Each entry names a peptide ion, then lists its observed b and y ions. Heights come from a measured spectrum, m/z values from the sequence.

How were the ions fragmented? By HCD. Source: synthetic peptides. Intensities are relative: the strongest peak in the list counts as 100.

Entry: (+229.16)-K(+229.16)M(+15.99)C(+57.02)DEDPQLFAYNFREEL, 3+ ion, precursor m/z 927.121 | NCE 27
505.264 11 b4^2
594.788 4 y9^2
627.299 100 b6^2
739.855 11 b8^2
763.886 4 y12^2
796.397 11 b9^2
869.931 7 b10^2
970.463 4 y7
1041.500 7 y8
1188.568 11 y9
1526.764 15 y12

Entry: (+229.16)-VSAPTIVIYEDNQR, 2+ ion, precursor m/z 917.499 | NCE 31
175.119 26 y1
303.178 5 y2
329.239 72 b1
416.271 58 b2
417.220 78 y3
487.308 88 b3
532.247 23 y4
584.361 3 b4
661.290 6 y5
685.408 17 b5
798.492 29 b6
824.353 18 y6
897.561 46 b7
937.437 18 y7
1010.645 27 b8
1036.506 23 y8
1149.590 8 y9
1173.708 11 b9
1250.638 7 y10
1302.751 13 b10
1347.690 100 y11
1417.778 25 b11
1418.727 36 y12
1505.759 65 y13
1659.879 5 b13

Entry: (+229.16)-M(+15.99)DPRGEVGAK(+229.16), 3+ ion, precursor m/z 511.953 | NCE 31
492.233 25 b2
504.334 1 y3
521.814 100 y8^2
789.467 1 y6

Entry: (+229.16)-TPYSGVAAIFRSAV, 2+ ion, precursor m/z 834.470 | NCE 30
331.218 8 b1
432.257 1 y4
579.325 1 y5
591.334 1 b3
669.364 1 y13^2
678.366 1 b4
692.409 1 y6
696.896 1 b11^2
735.387 1 b5
740.411 1 b12^2
763.446 1 y7
775.930 1 b13^2
834.456 100 b6
905.493 1 b7
933.552 1 y9
976.530 1 b8
990.573 1 y10
1077.605 1 y11
1089.614 1 b9
1236.683 1 b10
1240.668 1 y12
1337.721 5 y13

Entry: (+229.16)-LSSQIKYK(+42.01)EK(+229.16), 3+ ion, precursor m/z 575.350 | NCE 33
338.216 6 y3^2
376.276 40 y1
419.747 7 y4^2
443.782 4 b6^2
505.318 100 y2
525.313 1 b7^2
610.366 3 b8^2
674.887 1 b9^2
675.424 44 y3
838.487 39 y4
886.556 4 b6
1049.619 3 b7

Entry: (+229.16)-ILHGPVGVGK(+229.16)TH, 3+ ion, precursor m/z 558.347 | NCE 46
156.077 49 y1
257.124 9 y2
297.202 48 b3^2
325.713 39 b4^2
336.206 4 y4^2
343.254 74 b1
374.239 5 b5^2
385.740 2 y5^2
414.250 4 y6^2
423.774 3 b6^2
452.284 3 b7^2
456.338 100 b2
530.329 1 b9^2
593.397 17 b3
614.382 2 y3
650.419 25 b4
671.404 16 y4
770.472 3 y5
827.494 10 y6
926.562 3 y7
1080.636 1 y9

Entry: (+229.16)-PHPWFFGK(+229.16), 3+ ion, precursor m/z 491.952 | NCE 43
232.645 15 b2^2
281.171 5 b3^2
327.223 4 b1
374.211 6 b4^2
376.276 13 y1
433.297 47 y2
447.745 2 b5^2
464.282 100 b2
561.335 2 b3
580.366 29 y3
727.434 17 y4
747.414 1 b4
913.513 2 y5

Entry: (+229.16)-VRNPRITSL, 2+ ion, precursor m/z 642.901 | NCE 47
132.102 45 y1
219.134 76 y2
320.182 12 y3
329.239 90 b1
348.721 14 b4^2
426.772 52 b5^2
485.340 57 b2
533.838 26 b7^2
577.354 52 b8^2
599.383 33 b3
686.420 98 y6
696.435 100 b4
800.462 31 y7
956.564 19 y8

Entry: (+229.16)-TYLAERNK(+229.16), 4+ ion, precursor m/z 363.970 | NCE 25
320.533 2 y6^3
323.714 4 y3^2
376.276 5 y1
388.235 17 y4^2
423.753 78 y5^2
480.295 100 y6^2
490.319 3 y2
494.281 38 b2
607.365 1 b3